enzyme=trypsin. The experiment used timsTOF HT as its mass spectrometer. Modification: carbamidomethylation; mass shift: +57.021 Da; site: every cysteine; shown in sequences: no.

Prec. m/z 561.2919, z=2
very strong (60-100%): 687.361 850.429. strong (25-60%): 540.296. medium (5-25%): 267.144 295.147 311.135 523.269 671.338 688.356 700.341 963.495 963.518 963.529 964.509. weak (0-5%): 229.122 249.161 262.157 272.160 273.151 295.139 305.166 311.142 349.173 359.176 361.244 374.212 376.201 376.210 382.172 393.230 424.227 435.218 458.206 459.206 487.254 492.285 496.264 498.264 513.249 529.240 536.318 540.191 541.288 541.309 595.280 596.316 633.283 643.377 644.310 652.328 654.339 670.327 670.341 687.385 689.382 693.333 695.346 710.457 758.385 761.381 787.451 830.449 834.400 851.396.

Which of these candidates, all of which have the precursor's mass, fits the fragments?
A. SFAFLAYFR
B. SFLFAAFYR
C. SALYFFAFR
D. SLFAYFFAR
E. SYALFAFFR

C - SALYFFAFR. Totals of matched b and y ions: 0 for A, 0 for B, 7 for C, 2 for D and 3 for E.

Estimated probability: 0.99
Peak annotations:
b3 272.160
internal FF 295.147
y2-NH3 305.166
internal YF 311.142
y3-NH3 376.201
y3 393.230
internal LYF 424.227
b4 435.218
internal FFAF 513.249
y4-NH3 523.269
y4 540.296
y5-NH3 670.341
y5 687.361
y6 850.429
y7 963.518